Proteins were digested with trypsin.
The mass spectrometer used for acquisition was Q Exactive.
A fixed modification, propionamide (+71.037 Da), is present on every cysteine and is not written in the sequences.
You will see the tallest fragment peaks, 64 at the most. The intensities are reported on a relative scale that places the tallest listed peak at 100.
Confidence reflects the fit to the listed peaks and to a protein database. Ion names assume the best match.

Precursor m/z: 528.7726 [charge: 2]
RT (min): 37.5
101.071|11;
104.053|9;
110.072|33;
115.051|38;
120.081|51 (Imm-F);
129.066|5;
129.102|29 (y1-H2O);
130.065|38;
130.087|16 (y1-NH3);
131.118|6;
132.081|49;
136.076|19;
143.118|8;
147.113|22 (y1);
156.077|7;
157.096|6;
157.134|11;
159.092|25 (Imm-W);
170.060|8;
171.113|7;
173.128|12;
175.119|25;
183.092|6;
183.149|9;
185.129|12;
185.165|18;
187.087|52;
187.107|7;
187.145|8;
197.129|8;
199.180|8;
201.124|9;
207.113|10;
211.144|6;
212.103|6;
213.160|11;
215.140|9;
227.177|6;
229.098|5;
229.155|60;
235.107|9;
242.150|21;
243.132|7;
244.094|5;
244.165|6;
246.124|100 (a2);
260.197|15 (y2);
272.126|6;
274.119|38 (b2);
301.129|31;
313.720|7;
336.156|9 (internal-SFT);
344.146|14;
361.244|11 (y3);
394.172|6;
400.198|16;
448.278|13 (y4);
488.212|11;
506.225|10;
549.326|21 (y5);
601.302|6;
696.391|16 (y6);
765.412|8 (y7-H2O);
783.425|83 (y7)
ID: SWSFTSTLK 95%
Calculated monoisotopic mass: 1055.5288 Da | Observed mass: 1055.531 Da | Order not shown by the fragments: S1-W2